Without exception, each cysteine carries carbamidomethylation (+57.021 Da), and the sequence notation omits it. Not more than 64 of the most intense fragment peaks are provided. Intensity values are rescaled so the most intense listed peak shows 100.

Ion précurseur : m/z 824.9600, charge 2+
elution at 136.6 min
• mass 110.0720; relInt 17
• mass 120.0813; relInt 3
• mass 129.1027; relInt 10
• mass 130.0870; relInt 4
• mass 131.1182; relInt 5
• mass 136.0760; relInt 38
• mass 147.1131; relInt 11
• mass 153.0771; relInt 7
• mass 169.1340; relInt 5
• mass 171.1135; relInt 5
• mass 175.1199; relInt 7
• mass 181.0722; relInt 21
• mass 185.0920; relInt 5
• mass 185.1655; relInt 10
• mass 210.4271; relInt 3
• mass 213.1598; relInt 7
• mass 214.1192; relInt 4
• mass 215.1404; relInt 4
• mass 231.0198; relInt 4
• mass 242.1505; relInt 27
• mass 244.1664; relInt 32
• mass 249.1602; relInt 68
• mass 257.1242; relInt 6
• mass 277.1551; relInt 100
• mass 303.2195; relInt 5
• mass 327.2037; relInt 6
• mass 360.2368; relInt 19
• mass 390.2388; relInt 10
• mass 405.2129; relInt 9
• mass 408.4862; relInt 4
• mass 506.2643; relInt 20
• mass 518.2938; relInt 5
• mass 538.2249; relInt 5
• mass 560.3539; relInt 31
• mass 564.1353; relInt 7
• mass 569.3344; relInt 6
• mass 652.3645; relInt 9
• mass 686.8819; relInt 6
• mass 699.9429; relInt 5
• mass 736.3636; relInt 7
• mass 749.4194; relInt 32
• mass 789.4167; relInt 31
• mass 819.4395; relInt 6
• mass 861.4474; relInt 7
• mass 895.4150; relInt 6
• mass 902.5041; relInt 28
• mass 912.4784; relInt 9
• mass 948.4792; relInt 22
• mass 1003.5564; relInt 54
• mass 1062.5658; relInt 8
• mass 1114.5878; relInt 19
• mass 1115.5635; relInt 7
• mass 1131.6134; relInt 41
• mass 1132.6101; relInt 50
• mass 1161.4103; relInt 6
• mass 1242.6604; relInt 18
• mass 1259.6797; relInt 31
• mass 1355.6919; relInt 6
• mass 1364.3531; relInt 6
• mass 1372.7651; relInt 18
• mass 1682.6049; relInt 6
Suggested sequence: LYLQQTLNDTVGRK
Confidence in the match: very strong
Modifications: none; Chemical formula: C72H121N21O23; Share of listed intensity explained: 66%; Bonds covered: 10 of 13; Measured neutral mass: 1647.905 Da; Stretches of unproven order: L1-Y2, N8-D9, T10-V11
Explained peaks:
y1+ 147.1131
y2+ 303.2195
y3+ 360.2368
y5+ 560.3539
y7+ 789.4167
y8+ 902.5041
y9+ 1003.5564
y10+ 1131.6134
y11+ 1259.6797
y12+ 1372.7651
y12++ 686.8819
b2+ 277.1551
b3+ 390.2388
b4+ 518.2938
y1-H2O+ 129.1027
y1-NH3+ 130.0870
y10-NH3+ 1114.5878
y11-NH3+ 1242.6604
a2+ 249.1602
internal TL 215.1404
internal LQ 242.1505
internal QQ 257.1242
internal YLQ 405.2129
imm(Y) 136.0760
y10+ 13C 1132.6101

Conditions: The sample under study is from Homo sapiens. Sample conditions: strain: HEK293T; material: cells; method: Q Exactive, data-dependent MS/MS. Protein digestion was performed with trypsin. These are HCD spectra.